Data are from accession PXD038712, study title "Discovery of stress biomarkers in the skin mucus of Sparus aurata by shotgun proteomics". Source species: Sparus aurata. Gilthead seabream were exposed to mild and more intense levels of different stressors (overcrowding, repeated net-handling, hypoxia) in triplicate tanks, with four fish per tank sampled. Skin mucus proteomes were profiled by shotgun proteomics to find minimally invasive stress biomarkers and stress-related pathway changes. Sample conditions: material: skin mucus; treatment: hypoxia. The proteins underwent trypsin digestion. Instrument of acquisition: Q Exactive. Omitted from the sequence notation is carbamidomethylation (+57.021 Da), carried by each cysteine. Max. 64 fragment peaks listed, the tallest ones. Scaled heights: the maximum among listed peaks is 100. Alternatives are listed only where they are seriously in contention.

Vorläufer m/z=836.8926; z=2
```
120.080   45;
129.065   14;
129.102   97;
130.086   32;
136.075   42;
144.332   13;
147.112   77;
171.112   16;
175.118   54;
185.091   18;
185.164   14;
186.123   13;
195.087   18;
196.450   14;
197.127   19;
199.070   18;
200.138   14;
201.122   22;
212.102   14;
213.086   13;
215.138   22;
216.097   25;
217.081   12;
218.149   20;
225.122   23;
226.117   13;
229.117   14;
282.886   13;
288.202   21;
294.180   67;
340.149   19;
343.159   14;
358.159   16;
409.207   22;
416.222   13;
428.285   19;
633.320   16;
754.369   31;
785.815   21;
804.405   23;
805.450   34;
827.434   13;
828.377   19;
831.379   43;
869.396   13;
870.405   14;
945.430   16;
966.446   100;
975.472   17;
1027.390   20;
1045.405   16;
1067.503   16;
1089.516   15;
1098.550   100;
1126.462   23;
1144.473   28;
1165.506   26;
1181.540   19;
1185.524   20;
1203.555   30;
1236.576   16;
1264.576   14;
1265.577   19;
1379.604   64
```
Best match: SERTELDNYGVDFK
P(correct): 99%
Modified residues: none; Monoisotopic mass: 1671.7740 Da; Intensity explained: 41%; Bonds covered: 7 of 13; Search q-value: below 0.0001; Neutral mass: 1671.771 Da; Residues the ladder does not order: S1-E2, R3-D7, Y9-G10
Fragment ions: immonium F = 120.080 | y_1-H2O = 129.102 | y_1-NH3 = 130.086 | immonium Y = 136.075 | y_1 = 147.112 | b_2-H2O = 199.070 | b_2 = 217.081 | y_2 = 294.180 | int(ELD-H2O) = 340.149 | int(LDN) = 343.159 | int(ELD) = 358.159 | y_3 = 409.207 | precursor-NH3++ = 828.377 | b_7 = 831.379 | b_8 = 945.430 | b_10 = 1165.506 | y_10-H2O = 1181.540 | a_11 = 1236.576 | b_11 = 1264.576 | b_11 13C = 1265.577 | b_12 = 1379.604